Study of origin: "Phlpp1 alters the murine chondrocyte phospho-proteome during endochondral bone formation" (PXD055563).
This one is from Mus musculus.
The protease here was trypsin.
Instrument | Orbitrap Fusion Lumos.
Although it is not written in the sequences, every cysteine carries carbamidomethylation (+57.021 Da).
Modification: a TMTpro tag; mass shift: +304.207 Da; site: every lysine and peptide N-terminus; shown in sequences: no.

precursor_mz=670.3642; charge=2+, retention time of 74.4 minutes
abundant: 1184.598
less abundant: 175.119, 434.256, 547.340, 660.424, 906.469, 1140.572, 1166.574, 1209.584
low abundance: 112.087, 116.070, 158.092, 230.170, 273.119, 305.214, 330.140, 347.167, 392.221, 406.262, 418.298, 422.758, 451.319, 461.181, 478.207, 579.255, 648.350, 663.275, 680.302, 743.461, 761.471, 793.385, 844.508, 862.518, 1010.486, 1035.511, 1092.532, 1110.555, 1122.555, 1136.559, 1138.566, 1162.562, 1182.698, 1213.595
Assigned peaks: 112.087 -> imm(R-NH3), 158.092 -> y1-NH3, 175.119 -> y1, 273.119 -> y2-NH3, 305.214 -> intact tag, 330.140 -> y3-NH3, 347.167 -> y3, 406.262 -> a1, 434.256 -> b1, 461.181 -> y4-NH3, 478.207 -> y4, 547.340 -> b2, 579.255 -> y5, 660.424 -> b3, 663.275 -> y6-NH3, 680.302 -> y6, 743.461 -> b4-H2O, 761.471 -> b4, 793.385 -> y7, 844.508 -> b5-H2O, 862.518 -> b5, 906.469 -> y8
Sequences that fit: {"ELLTTMGDR": 0.99}
PTMs: only the fixed ones; Elemental formula: C50[13C]7H99N13[15N]2O19S; Calculated mass: 1338.7138 Da; Error: +0.0 ppm; Share of listed intensity explained: 35%; Cleavages seen: 7 of 8; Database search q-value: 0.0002; Neutral mass: 1338.714 Da